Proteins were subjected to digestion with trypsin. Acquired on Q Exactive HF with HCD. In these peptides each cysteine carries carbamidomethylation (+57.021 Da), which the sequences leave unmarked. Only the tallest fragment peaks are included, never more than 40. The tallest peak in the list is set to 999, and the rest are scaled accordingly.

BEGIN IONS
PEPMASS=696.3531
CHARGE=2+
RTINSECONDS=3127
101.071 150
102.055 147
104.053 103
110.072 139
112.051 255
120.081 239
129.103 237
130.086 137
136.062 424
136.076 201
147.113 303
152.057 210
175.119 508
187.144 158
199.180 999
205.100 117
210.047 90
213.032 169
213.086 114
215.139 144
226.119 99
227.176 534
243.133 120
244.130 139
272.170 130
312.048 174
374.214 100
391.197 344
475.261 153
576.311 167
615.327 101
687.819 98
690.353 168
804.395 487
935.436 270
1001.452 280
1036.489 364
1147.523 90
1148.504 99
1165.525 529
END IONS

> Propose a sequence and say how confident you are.
LLETMNNTTAQR
Confidence: 99%

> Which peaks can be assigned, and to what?
101.07 is Q immonium, 102.06 is E immonium, 104.05 is M immonium, 175.12 is y(1), 199.18 is a(2), 215.14 is internal LE-28, 227.18 is b(2), 243.13 is internal LE, 374.21 is y(3), 475.26 is y(4), 576.31 is y(5), 690.35 is y(6), 804.40 is y(7), 935.44 is y(8), 1001.45 is b(9)-17, 1036.49 is y(9), 1147.52 is y(10)-18, 1148.50 is y(10)-17, 1165.53 is y(10)

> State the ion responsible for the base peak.
The identity of the m/z 199.180 peak is a(2): the first 2 residues (LL), charge 1+, minus CO.

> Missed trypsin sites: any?
Missed cleavages: none.

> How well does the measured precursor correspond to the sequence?
Expected m/z 696.3510; deviation +3.0 ppm.